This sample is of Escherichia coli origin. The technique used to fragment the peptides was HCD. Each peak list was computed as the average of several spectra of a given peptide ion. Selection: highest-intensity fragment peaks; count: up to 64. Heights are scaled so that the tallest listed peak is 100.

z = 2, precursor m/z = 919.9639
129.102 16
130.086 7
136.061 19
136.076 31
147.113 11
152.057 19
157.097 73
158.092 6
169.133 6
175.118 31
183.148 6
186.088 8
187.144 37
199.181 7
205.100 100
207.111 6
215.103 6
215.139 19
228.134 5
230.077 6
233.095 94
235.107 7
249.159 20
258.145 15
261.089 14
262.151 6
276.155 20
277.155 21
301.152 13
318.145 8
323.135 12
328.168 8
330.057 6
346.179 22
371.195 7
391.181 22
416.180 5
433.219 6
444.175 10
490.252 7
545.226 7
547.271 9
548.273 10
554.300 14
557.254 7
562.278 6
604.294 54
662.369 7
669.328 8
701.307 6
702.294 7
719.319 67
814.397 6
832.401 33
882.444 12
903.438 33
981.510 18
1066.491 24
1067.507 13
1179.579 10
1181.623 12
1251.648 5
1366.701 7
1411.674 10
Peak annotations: 129.102 -> y1-18, 130.086 -> y1-17, 136.076 -> imm. Y, 147.113 -> y1, 230.077 -> internal-N[Deamidated]GG, 258.145 -> y2-18, 276.155 -> y2, 328.168 -> internal-TML-18, 346.179 -> internal-TML, 391.181 -> y3, 490.252 -> y4, 547.271 -> y5, 604.294 -> y6, 701.307 -> y7-18, 702.294 -> y7-17, 719.319 -> y7, 814.397 -> y8-18, 832.401 -> y8, 903.438 -> y9, 1179.579 -> y11, 1411.674 -> y13
Proposed sequence: N[Deamidated]LAKTMLYAIN[Deamidated]GGVDEK
Probability correct: 99%
PTMs: deamidation on N1 and deamidation on N11; Bonds covered: 11 of 16; Protein match: Formate acetyltransferase 1 (pflB, P09373); Residues: 438-454